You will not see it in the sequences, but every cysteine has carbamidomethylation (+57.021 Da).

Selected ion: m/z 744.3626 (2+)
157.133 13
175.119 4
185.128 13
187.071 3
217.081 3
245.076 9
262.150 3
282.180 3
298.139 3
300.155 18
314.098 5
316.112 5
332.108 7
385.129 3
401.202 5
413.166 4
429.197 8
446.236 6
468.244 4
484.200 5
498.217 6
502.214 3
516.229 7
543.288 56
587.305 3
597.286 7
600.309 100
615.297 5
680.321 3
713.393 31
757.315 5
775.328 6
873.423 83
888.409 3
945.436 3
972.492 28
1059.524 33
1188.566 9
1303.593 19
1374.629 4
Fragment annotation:
y1 +R	175.119
y2 +S	262.150
y4 +PS	446.236
y5 +P	543.288
y6 +G	600.309
y7 +I	713.393
y8 +C	873.423
y9 +V	972.492
y10 +S	1059.524
y11 +E	1188.566
y12 +D	1303.593
y13 +A	1374.629
b2 +LA	185.128
b3 +D	300.155
b4 +E	429.197
b5 +S	516.229
b6 +V	615.297
b7 +C	775.328
b8 +I	888.409
b9 +G	945.436
b5-H2O	498.217
b6-H2O	597.286
b7-H2O	757.315
a2	157.133
a4	401.202
a6	587.305
int AD	187.071
int ES	217.081
int DE	245.076
int DES-H2O	314.098
int ADE	316.112
int DES	332.108
Peptide matches:
* LADESVCIGPPSSR: confident, 99%
Modified residues: only the fixed ones
Calculated mass: 1486.7086 Da
Precursor mass error: +1.4 ppm
Matched intensity: 95%
Cleavages seen: 12 of 13
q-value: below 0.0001
Observed mass: 1486.711 Da

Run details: Enzyme: trypsin. For these measurements the instrument was Orbitrap Exploris 480 and fragmentation was done by HCD.